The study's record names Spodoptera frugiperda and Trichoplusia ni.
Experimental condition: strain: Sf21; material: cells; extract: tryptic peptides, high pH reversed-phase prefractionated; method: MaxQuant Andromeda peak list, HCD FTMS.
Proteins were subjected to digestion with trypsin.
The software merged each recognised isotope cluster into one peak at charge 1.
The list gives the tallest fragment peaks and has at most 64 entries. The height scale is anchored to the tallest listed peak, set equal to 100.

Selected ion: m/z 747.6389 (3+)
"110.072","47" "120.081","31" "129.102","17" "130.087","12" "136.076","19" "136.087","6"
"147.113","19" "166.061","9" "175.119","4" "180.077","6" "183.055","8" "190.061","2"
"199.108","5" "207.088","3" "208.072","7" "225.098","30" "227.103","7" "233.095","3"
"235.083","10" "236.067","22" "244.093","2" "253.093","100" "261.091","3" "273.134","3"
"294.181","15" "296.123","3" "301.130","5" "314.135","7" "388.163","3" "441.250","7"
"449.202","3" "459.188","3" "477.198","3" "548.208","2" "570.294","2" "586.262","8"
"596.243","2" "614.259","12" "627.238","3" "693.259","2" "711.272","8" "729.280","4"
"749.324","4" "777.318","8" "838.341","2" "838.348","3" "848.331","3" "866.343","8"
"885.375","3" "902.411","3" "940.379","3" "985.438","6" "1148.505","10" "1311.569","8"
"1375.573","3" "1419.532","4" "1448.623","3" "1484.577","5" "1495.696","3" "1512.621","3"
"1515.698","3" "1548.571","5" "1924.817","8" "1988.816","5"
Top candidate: DHPESYHYYM(+15.99)W(+31.99)NEFFK (probable)
Chemical formula: C105H129N23O31S
Share of listed intensity explained: 78%
Cleavages seen: 9 of 15
Order not fixed by the main ion series: D1-H2, P3-S5, Y8-M10, W11-N12
Fragment annotation:
"110.072","47"(immonium H) "120.081","31"(immonium F) "129.102","17"(y1-H2O) "130.087","12"(y1-NH3) "136.076","19"(immonium Y) "136.087","6"(unassigned)
"147.113","19"(y1) "166.061","9"(unassigned) "175.119","4"(unassigned) "180.077","6"(unassigned) "183.055","8"(unassigned) "190.061","2"(unassigned)
"199.108","5"(int PE-CO) "207.088","3"(unassigned) "208.072","7"(unassigned) "225.098","30"(a2) "227.103","7"(int PE) "233.095","3"(unassigned)
"235.083","10"(b2-H2O) "236.067","22"(unassigned) "244.093","2"(int NE) "253.093","100"(b2) "261.091","3"(unassigned) "273.134","3"(int YH-CO)
"294.181","15"(y2) "296.123","3"(int PES-H2O) "301.130","5"(int YH) "314.135","7"(int PES) "388.163","3"(int SYH) "441.250","7"(y3)
"449.202","3"(unassigned) "459.188","3"(unassigned) "477.198","3"(int PESY) "548.208","2"(b5-H2O) "570.294","2"(y4) "586.262","8"(unassigned)
"596.243","2"(unassigned) "614.259","12"(int PESYH) "627.238","3"(unassigned) "693.259","2"(unassigned) "711.272","8"(b6-H2O) "729.280","4"(b6)
"749.324","4"(unassigned) "777.318","8"(int PESYHY) "838.341","2"(unassigned) "838.348","3"(y11++) "848.331","3"(b7-H2O) "866.343","8"(b7)
"885.375","3"(y6-NH3) "902.411","3"(y6) "940.379","3"(unassigned) "985.438","6"(y7-CH4SO) "1148.505","10"(y8-CH4SO) "1311.569","8"(y9-CH4SO)
"1375.573","3"(y9) "1419.532","4"(unassigned) "1448.623","3"(y10-CH4SO) "1484.577","5"(unassigned) "1495.696","3"(unassigned) "1512.621","3"(y10)
"1515.698","3"(unassigned) "1548.571","5"(unassigned) "1924.817","8"(y14-CH4SO) "1988.816","5"(y14)